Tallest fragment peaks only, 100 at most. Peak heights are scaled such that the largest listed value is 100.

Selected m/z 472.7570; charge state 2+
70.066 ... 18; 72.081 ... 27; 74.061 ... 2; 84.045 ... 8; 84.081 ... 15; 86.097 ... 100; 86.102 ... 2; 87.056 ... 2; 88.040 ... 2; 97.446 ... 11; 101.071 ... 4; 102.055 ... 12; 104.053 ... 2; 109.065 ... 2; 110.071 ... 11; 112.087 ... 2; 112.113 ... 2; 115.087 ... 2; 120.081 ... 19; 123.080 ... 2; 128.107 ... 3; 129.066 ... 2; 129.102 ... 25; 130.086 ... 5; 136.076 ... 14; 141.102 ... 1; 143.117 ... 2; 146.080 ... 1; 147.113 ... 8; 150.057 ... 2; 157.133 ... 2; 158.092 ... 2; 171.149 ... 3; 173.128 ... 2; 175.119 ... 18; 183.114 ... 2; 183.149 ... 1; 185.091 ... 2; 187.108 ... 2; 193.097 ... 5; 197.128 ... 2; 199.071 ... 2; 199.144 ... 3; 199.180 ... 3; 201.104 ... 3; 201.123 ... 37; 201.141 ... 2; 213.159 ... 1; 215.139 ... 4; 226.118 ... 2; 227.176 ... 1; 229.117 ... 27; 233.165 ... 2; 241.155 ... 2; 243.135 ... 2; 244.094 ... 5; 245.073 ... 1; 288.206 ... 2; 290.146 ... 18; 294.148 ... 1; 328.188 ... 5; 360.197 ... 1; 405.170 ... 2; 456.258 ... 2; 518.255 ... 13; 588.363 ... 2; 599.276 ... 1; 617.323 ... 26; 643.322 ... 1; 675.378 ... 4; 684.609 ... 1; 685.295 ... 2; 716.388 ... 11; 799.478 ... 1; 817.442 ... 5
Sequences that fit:
1) DLVVIDDR (prob. 0.99)
Mods: none | Precursor mass error: +2.1 ppm | Explained intensity: 54% | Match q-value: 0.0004 | Protein: Polyphosphoinositide phosphatase (Fig4, Q91WF7) | Measured neutral mass: 943.499 Da | Stretches of unproven order: D1-L2
Matched peaks: 86.097 immonium L/I; 201.123 a2; 72.081 immonium V; 229.117 b2; 617.323 y5; 290.146 y2; 175.119 y1; 518.255 y4; 716.388 y6; 328.188 b3; 171.149 internal VV-CO; 199.144 internal VV; 112.087 immonium R-NH3; 405.170 y3; 88.040 a1; 158.092 y1-NH3; 213.159 internal LV

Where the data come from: Taxonomy: Mus musculus. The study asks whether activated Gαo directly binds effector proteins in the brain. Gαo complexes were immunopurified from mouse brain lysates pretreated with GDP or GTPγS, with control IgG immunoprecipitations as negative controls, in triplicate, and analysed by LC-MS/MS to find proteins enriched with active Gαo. Experimental condition: material: whole brain lysate immunoprecipitate; treatment: anti-Gαo IP, GDP; dose: 100 µM nucleotide; extract: gel plug in-gel tryptic digest. The proteins underwent trypsin digestion. Acquisition details: instrument Q Exactive Plus, fragmentation HCD.